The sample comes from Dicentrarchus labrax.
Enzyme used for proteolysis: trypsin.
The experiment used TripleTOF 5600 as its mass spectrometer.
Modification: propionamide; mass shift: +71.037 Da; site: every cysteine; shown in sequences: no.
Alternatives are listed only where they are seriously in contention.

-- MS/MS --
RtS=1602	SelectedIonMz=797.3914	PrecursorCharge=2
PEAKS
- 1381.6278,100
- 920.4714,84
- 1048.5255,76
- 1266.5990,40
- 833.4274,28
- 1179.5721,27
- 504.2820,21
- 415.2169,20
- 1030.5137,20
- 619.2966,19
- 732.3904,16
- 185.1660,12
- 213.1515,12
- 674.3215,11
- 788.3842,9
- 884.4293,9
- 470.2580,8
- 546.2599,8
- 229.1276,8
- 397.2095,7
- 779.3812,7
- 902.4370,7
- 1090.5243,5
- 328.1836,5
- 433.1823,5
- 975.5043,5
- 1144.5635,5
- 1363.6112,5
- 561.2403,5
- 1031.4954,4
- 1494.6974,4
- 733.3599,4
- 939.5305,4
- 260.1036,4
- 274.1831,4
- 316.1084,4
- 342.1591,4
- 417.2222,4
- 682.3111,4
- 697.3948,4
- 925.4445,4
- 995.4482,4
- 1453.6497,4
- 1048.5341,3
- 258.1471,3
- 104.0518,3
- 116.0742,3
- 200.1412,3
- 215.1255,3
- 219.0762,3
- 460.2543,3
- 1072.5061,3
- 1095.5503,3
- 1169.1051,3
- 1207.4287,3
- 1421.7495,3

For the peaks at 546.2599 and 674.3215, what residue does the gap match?
Here the gap is 128.0616, a match for glutamine (Q) with its residue mass of 128.0586.

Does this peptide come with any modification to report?
No reportable modification.

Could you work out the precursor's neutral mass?
1592.768 Da = 2 × (m/z − 1.00728).

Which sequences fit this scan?
#1 VIDSMQSTLDSEIR [99%]

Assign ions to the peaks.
[(504.2820, "y4+"), (619.2966, "y5+"), (732.3904, "y6+"), (833.4274, "y7+"), (417.2222, "y7++"), (920.4714, "y8+"), (1048.5255, "y9+"), (1179.5721, "y10+"), (1266.5990, "y11+"), (1381.6278, "y12+"), (1494.6974, "y13+"), (328.1836, "b3+"), (415.2169, "b4+"), (546.2599, "b5+"), (674.3215, "b6+"), (1090.5243, "b10+"), (1030.5137, "y9-H2O+"), (1031.4954, "y9-NH3+"), (1363.6112, "y12-H2O+"), (682.3111, "y12-H2O++"), (397.2095, "b4-H2O+"), (1072.5061, "b10-H2O+"), (185.1660, "a2+"), (788.3842, "parent-H2O++"), (104.0518, "immonium M")]

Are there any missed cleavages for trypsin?
The peptide contains none.

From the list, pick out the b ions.
b3, b4, b5, b6 and b10.